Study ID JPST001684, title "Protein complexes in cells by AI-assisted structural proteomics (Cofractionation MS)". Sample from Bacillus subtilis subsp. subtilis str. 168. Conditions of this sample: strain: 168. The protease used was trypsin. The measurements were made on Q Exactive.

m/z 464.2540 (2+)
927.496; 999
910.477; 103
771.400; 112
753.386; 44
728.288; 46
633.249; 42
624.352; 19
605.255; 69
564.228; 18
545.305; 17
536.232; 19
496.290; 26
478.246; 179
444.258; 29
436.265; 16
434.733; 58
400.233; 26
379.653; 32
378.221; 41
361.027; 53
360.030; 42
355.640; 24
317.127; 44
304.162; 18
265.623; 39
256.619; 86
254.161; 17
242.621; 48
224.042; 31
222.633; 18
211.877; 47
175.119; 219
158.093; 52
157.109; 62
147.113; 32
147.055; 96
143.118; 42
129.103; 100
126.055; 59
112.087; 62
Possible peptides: {"RPQ(deam)LQER": "firm, 98%"}
PTMs: deamidation on Q3
Elemental formula: C38H66N14O13
Theoretical neutral mass: 926.4934 Da
Taxon: Bacillus subtilis
Stretches of unproven order: none
Fragment matches:
- 112.087: imm R-NH3
- 157.109: y(1)-H2O
- 158.093: y(1)-NH3
- 175.119: y(1)
- 254.161: b(2)
- 304.162: y(2)
- 496.290: b(4)
- 545.305: y(4)
- 624.352: b(5)
- 753.386: b(6)
- 771.400: y(6)
- 927.496: parent